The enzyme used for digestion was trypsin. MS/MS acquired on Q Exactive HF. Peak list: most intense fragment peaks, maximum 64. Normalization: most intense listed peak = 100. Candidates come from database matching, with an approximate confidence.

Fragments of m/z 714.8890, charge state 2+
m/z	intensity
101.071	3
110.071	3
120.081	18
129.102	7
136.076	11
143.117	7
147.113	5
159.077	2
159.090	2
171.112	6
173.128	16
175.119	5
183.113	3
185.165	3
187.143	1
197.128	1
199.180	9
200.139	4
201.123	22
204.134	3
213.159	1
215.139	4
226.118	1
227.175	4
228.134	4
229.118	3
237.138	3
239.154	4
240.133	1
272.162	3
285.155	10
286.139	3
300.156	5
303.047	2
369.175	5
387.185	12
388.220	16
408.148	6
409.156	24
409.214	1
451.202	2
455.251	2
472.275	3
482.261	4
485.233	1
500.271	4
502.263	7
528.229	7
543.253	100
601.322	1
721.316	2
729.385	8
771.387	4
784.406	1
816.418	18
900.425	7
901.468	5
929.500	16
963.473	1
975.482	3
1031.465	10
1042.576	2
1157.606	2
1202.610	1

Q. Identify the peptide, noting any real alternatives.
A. SLADILSGAVNPSGK
Confidence: 99%

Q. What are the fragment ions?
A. y1-H2O 129.102, y1 147.113, a2 173.128, b2-H2O 183.113, b2 201.123, y2 204.134, GAV internal 228.134, b3 272.162, AVN internal 285.155, LAD internal 300.156, b4-H2O 369.175, b4 387.185, y4 388.220, a5 472.275, b5-H2O 482.261, y5-NH3 485.233, b5 500.271, y5 502.263, y6 601.322, y8 729.385, y9 816.418, y10 929.500, y11 1042.576, y12 1157.606

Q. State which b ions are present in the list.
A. b2, b3, b4 and b5.